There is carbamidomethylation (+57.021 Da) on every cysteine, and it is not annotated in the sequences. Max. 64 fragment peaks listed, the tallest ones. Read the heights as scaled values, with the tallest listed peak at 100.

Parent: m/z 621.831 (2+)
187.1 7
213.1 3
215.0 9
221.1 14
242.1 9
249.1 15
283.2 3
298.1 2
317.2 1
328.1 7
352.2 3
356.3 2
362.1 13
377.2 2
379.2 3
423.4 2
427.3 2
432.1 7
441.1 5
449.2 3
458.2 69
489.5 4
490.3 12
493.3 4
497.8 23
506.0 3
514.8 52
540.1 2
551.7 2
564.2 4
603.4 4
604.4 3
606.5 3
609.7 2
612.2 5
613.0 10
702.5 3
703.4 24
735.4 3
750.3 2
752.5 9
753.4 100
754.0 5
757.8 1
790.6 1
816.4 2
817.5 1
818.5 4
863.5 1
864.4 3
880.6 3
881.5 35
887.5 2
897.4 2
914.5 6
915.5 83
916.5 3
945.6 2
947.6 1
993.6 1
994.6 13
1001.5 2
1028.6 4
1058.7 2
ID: DVLPDPIHNSK(+8.01)
Reliability: 99%
Modified residues: a heavy SILAC label on K11; Monoisotopic mass: 1241.6496 Da; Bonds covered: 8 of 10; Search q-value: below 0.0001; Protein's organism: Staphylococcus aureus; Measured neutral mass: 1241.647 Da
Peak assignments: 187.1 a2, 215.0 b2, 242.1 y2, 328.1 b3, 352.2 y6^2, 356.3 y3, 458.2 y8^2, 493.3 y4, 514.8 y9^2, 606.5 y5, 613.0 prec-H2O^2, 703.4 y6, 750.3 b7, 818.5 y7, 887.5 b8, 897.4 y8-H2O, 915.5 y8, 916.5 y8+i, 1001.5 b9, 1028.6 y9

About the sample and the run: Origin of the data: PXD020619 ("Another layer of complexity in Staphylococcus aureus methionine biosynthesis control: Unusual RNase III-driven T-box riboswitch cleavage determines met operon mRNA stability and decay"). The sample was obtained from Staphylococcus aureus subsp. aureus str. Newman. Sample conditions: strain: Newman; material: cells; medium: chemically defined medium without methionine; treatment: methionine addition after methionine deprivation; dose: 10 mM methionine. The digest was prepared with trypsin. Expect fragment mass errors of up to 0.5 m/z.